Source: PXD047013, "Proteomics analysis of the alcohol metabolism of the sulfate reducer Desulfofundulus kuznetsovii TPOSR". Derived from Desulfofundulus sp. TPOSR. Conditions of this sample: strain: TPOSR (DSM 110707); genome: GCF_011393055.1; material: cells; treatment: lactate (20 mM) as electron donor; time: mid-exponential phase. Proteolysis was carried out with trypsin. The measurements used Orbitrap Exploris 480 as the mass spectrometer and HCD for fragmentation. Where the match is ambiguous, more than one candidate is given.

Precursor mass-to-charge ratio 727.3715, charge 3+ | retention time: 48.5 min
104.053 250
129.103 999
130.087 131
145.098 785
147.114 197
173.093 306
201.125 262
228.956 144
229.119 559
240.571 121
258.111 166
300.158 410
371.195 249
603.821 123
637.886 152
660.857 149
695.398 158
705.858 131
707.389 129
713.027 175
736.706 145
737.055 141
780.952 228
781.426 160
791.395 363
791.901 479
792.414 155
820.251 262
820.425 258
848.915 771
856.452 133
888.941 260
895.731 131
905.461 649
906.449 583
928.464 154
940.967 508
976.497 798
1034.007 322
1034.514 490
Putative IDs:
1. LDAALDMMLAEGLENVYRR, probability 90%
Mods: none; Explained intensity: 52%; Bonds covered: 8 of 18; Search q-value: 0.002; Protein: Aspartate aminotransferase (SAMN02745219_03141, A0A1M6LFM0); Observed mass: 2179.093 Da; Stretches of unproven order: M7-L9, A10-E14, N15-R19
Peaks accounted for:
y5: 707.389
y10^2: 603.821
y13^2 +MML: 791.395
y14^2 +D: 848.915
y15^2 +L: 905.461
y16^2 +A: 940.967
y17^2 +A: 976.497
y18^2 +D: 1034.007
b2 +LD: 229.119
b3 +A: 300.158
b4 +A: 371.195
a2: 201.125
int. DAA: 258.111
Imm-M: 104.053
y13^2 iso1: 791.901
y18^2 iso1: 1034.514